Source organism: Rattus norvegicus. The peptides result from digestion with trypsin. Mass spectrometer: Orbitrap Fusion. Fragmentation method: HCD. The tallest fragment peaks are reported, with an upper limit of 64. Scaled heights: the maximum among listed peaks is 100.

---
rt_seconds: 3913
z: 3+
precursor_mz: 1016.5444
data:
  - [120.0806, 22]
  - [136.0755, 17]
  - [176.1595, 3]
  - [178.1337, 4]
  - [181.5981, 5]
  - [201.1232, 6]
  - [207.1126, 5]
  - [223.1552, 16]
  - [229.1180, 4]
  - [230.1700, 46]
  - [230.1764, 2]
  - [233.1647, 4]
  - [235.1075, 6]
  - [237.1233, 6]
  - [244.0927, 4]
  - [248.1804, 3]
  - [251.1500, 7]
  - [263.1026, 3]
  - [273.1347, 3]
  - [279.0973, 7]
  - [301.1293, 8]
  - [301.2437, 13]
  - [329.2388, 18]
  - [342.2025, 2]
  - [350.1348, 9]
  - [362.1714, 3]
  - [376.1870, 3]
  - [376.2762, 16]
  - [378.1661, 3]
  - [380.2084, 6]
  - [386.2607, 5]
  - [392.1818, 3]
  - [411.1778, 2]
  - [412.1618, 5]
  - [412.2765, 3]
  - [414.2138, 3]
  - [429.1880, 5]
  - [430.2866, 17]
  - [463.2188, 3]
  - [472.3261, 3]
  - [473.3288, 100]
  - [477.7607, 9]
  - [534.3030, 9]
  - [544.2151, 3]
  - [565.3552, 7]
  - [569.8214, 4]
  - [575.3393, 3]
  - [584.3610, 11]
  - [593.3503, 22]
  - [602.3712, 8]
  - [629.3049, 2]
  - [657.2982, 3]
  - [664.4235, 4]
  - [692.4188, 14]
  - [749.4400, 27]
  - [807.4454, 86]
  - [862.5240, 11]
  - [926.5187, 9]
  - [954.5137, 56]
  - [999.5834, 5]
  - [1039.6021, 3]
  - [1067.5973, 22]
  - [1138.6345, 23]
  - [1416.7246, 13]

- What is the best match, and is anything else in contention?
  [TMT6plex]-VTYVDFLAYDILDQYHIFEPK[TMT6plex]
Reliability: almost certain, 99%

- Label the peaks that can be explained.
  376.2762 -> y1, 473.3288 -> y2, 602.3712 -> y3, 749.4400 -> y4, 862.5240 -> y5, 999.5834 -> y6, 329.2388 -> b1, 430.2866 -> b2, 593.3503 -> b3, 692.4188 -> b4, 807.4454 -> b5, 954.5137 -> b6, 1067.5973 -> b7, 1138.6345 -> b8, 1416.7246 -> b10, 584.3610 -> y3-H2O, 412.2765 -> b2-H2O, 575.3393 -> b3-H2O, 301.2437 -> a1, 565.3552 -> a3, 664.4235 -> a4, 926.5187 -> a6, 1039.6021 -> a7, 201.1232 -> internal DI-CO, 207.1126 -> internal AY-CO, 223.1552 -> internal HI-CO, 229.1180 -> internal DI, 235.1075 -> internal AY, 244.0927 -> internal DQ, 251.1500 -> internal HI, 263.1026 -> internal DF, 273.1347 -> internal YH-CO, 279.0973 -> internal YD, 301.1293 -> internal YH, 342.2025 -> internal DIL, 350.1348 -> internal AYD, 362.1714 -> internal VDF, 376.1870 -> internal DFL, 378.1661 -> internal YVD, 392.1818 -> internal YDI, 414.2138 -> internal YHI, 429.1880 -> internal QYH, 463.2188 -> internal LAYD, 544.2151 -> internal DQYH, 120.0806 -> Imm-F, 136.0755 -> Imm-Y, 230.1700 -> intact tag